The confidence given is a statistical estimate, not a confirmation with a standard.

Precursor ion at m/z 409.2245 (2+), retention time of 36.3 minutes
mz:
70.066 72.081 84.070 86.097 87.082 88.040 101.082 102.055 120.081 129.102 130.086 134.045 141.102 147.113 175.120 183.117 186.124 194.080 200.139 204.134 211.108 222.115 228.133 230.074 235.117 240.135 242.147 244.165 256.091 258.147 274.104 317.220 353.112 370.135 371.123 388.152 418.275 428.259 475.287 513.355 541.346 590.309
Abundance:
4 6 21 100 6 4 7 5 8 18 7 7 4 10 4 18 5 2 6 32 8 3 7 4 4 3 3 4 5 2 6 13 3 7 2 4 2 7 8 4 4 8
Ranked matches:
1) LNDGTIGK (near certain)
Modifications: none
Formula: C34H60N10O13
Error: +0.4 ppm
Protein: Homoserine dehydrogenase (hom, A0A0H2ZNU7)
Residues: 322-329
Protein's organism: Streptococcus pneumoniae
Neutral mass: 816.434 Da
Order taken from the database: L1-N2, G4-T5
Marked peaks: 86.097 [imm. L/I]; 88.040 [imm. D]; 129.102 [y1-H2O]; 130.086 [y1-NH3]; 147.113 [y1]; 186.124 [y2-H2O]; 200.139 [a2]; 204.134 [y2]; 211.108 [b2-NH3]; 228.133 [b2]; 256.091 [int(DGT-H2O)]; 274.104 [int(DGT)]; 317.220 [y3]; 475.287 [y5]; 590.309 [y6]

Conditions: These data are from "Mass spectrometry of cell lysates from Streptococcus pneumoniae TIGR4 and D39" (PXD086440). The study covers Streptococcus pneumoniae TIGR4 and Streptococcus pneumoniae D39. Filtered lysates separated on Superdex 75 SEC; fractions 4-5 concentrated (10 kDa cutoff), run on 12% SDS-PAGE, Coomassie-stained bands excised and trypsin-digested; LC-MS/MS on Q Exactive HF. Digest: trypsin. The spectra were recorded on Q Exactive HF.